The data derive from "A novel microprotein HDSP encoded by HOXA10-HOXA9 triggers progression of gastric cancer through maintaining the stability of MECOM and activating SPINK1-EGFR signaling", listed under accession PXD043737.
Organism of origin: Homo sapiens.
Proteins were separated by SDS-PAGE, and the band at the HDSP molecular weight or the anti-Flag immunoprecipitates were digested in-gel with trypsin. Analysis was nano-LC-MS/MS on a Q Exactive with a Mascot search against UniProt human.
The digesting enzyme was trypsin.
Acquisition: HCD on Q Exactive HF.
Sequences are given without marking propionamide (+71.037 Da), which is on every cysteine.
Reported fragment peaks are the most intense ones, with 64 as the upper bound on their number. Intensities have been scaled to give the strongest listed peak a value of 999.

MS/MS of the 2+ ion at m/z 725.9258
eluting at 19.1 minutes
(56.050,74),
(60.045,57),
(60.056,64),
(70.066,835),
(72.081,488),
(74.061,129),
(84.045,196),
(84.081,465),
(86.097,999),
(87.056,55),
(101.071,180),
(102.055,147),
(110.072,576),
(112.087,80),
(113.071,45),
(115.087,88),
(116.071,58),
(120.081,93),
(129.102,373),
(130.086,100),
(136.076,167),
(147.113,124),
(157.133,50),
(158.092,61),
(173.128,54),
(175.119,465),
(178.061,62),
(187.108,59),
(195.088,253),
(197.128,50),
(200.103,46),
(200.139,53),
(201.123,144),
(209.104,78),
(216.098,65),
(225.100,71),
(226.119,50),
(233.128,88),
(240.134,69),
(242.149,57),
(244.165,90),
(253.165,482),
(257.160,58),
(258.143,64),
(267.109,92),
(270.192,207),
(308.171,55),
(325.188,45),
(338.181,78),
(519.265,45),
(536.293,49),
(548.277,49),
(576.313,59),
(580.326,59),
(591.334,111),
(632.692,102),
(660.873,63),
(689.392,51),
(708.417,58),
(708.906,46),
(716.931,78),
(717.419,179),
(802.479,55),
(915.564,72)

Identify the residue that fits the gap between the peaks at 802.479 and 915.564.
The peaks are 113.085 apart, matching leucine or isoleucine (L/I) with residue mass 113.084.

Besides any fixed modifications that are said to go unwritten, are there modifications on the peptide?
No reportable modification.

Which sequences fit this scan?
LRHEILLSQSVR
Match probability: 0.99
Could also be: nothing close

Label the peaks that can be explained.
imm. L/I 86.097, imm. H 110.072, imm. V 72.081, b2-NH3 253.165, y1 175.119, b2 270.192, imm. E-H2O 84.045, imm. Q 101.071, precursor-NH3^2 717.419, imm. E 102.055, internal LS 201.123, y10^2 591.334, internal HE 267.109, imm. R-NH3 112.087, precursor-H2O^2 716.931, y8 915.564, internal SQ 216.098, y11-NH3^2 660.873, y1-NH3 158.092, internal SV 187.108, y5 576.313, b10-H2O^2 580.326, y2-NH3 257.160, imm. S 60.045, y7 802.479, internal LS-CO 173.128, y6 689.392, b4 536.293, b4-NH3 519.265

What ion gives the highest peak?
m/z 86.097 is labelled imm. L/I, which refers to the immonium ion of leucine or isoleucine.

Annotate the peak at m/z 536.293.
m/z 536.293 is labelled b4, which refers to the first 4 residues (LRHE), charge 1+.